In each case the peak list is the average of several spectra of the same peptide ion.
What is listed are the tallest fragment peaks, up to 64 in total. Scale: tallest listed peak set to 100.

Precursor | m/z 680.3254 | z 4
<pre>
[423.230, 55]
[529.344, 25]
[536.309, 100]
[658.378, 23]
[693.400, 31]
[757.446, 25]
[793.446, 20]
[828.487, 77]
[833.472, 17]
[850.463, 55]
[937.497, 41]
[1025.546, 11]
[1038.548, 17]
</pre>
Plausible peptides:
* GTAVNVQC[Carbamidomethyl]MVFGNMGNTSGTGVLFTR (tentative, 60%)
Annotated peaks: 423.230 is y3 | 536.309 is y4 | 793.446 is y7 | 850.463 is y8 | 937.497 is y9 | 1038.548 is y10

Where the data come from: Sample source (organism): Zea mays. Fragmentation technique: CID.